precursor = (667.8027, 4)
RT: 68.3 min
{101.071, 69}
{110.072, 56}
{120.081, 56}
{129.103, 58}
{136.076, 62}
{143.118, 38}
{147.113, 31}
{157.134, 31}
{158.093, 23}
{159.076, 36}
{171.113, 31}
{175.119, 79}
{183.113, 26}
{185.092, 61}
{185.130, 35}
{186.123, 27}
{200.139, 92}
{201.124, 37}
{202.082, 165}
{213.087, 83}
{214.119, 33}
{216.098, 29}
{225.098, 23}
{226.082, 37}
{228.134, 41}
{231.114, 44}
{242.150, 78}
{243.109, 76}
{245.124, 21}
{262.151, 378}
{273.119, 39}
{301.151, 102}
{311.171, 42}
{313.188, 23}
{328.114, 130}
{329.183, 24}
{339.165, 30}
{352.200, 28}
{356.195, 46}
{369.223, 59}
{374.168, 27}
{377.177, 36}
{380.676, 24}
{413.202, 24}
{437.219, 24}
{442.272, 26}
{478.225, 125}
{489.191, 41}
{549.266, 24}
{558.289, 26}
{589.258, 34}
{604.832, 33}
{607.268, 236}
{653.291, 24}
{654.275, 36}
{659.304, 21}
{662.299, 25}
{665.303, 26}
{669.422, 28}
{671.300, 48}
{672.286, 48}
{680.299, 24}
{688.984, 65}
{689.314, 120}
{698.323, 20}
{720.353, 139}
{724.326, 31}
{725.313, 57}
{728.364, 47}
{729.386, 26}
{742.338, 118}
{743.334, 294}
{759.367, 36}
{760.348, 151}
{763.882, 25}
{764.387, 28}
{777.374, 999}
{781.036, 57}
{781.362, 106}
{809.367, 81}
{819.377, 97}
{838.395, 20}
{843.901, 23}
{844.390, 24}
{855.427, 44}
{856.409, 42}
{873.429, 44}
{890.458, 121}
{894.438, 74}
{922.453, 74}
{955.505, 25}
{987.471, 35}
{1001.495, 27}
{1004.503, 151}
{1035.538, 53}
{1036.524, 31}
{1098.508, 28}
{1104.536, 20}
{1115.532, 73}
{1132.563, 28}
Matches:
  DPDIYAIGDC(+57.02)ASC(+57.02)PRPEGGFVPPR and a sodium ion in place of a proton (+21.982 Da), position not fixed by the fragments (0.90)
Assignments:
743.334  y20^3
328.114  b3
689.314  y19^3 isotope
819.377  y22^3
213.087  b2
175.119  y1
688.984  y19^3
136.076  Imm-Y
185.092  a2
369.223  y3
781.036  y21^3
120.081  Imm-F
728.364  y13^2
604.832  y11^2
352.200  y3-17
764.387  y14^2 isotope
665.303  y18^3
955.505  y9
763.882  y14^2
158.093  y1-17
843.901  y15^2

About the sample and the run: Protein cleavage by trypsin. MS2 spectra: HCD, acquired on Q Exactive HF.